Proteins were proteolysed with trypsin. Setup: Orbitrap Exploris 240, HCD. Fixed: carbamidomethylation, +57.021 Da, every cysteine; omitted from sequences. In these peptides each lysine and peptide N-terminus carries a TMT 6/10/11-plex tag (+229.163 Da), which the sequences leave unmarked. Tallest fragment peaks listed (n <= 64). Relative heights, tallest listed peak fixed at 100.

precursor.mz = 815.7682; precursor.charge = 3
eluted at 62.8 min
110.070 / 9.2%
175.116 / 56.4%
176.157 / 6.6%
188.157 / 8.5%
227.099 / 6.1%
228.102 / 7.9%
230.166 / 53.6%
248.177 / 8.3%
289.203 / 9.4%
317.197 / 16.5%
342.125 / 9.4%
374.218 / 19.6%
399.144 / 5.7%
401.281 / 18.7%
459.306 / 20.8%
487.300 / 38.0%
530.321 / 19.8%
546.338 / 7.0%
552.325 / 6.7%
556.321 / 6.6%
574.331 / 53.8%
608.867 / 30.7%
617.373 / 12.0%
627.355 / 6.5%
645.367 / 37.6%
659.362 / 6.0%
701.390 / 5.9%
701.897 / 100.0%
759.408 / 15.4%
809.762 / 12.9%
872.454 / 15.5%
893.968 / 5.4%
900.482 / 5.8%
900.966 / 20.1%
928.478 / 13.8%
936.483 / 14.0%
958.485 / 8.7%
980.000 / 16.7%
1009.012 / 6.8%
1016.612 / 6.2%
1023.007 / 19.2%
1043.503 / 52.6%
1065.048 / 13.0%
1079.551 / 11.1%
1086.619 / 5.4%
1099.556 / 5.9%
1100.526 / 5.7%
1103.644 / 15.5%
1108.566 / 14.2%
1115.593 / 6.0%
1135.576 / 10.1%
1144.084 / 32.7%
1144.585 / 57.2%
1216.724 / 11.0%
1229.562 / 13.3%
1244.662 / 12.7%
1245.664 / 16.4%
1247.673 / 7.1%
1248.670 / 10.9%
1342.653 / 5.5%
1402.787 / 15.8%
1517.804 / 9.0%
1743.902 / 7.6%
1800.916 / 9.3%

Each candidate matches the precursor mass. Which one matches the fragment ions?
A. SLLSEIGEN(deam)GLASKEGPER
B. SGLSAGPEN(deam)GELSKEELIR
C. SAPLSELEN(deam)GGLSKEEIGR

Candidate B: SGLSAGPEN(deam)GELSKEELIR.

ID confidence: confident
Matched peaks:
y10(2+) 701.897
y1 175.116
b4 574.331
cleaved tag 230.166
b9 1043.503
b3 487.300
b5 645.367
y8(2+) 608.867
a3 459.306
y14(2+) 900.966
y4 530.321
b2 374.218
b16(2+) 1023.007
y3 401.281
y16(2+) 980.000
b1 317.197
y10 1402.787
y13(2+) 872.454
y7 1103.644
y11(2+) 759.408
y15(2+) 936.483
b8 928.478
b11 1229.562
y18(2+) 1065.048
precursor-H2O(3+) 809.762
a5 617.373
b17(2+) 1079.551
y8 1216.724
internal PEN(deam) 342.125
a1 289.203
y14 1800.916
y11 1517.804
b15(2+) 958.485
y13 1743.902
a4 546.338
y7(2+) 552.325
b4-H2O 556.321
b5-H2O 627.355
y6 1016.612
internal PE 227.099
y5 659.362
a8 900.482
b10 1100.526
internal GPEN(deam) 399.144
b12 1342.653
b14(2+) 893.968
y7-NH3 1086.619